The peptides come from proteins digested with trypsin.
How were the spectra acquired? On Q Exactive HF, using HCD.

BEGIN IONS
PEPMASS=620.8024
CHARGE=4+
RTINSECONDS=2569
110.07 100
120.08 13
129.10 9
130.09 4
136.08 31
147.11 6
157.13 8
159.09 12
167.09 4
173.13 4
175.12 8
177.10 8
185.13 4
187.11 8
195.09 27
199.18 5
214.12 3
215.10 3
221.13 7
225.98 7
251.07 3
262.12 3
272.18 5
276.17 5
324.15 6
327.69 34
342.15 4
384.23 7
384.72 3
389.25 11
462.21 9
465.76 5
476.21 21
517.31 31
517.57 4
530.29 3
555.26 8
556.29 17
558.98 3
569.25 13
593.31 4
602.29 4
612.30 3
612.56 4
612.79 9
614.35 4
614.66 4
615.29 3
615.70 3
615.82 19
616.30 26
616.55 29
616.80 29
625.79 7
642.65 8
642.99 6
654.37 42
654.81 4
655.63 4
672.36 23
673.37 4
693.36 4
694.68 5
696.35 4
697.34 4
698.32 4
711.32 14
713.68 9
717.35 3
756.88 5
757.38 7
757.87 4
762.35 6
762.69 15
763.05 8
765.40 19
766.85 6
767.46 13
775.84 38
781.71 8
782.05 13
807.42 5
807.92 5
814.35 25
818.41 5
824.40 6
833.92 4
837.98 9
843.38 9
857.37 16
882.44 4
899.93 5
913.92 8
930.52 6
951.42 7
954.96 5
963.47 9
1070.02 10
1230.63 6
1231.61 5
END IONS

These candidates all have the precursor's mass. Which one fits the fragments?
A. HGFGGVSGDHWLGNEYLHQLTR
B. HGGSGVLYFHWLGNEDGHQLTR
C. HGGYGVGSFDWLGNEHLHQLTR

(A)
The counts of b and y ions that match are 37 for A, 10 for B and 13 for C.

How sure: 99%
Annotation: 110.07: immonium H; 120.08: immonium F; 136.08: immonium Y; 159.09: immonium W; 167.09: a_2+; 175.12: y_1+; 187.11: int(VS); 195.09: b_2+; 214.12: int(GGV); 262.12: int(GFG); 276.17: y_2+; 324.15: b_3-H2O+; 327.69: y_5++; 342.15: b_3+; 384.23: y_6++; 389.25: y_3+; 465.76: y_7++; 476.21: b_10++; 517.31: y_4+; 517.57: b_15+++; 530.29: y_8++; 555.26: b_6+; 556.29: y_13+++; 569.25: b_11++; 615.82: y_10++; 616.30: parent-H2O++++; 616.55: parent-NH3++++; 616.80: parent-NH3++++ isotope; 625.79: b_12++; 642.65: y_16+++; 654.37: y_5+; 672.36: y_11++; 694.68: y_18+++; 711.32: b_14++; 713.68: y_19+++; 756.88: y_12-NH3++; 757.38: y_12-NH3++ isotope; 762.69: y_20+++; 765.40: y_12++; 766.85: b_15-H2O++; 767.46: y_6+; 775.84: b_15++; 781.71: y_21+++; 782.05: y_21+++ isotope; 814.35: b_9+; 833.92: y_13++; 857.37: b_16++; 882.44: y_14-H2O++; 913.92: b_17++; 930.52: y_7+; 951.42: b_10+; 954.96: y_16-NH3++; 963.47: y_16++; 1070.02: y_19++; 1230.63: y_10+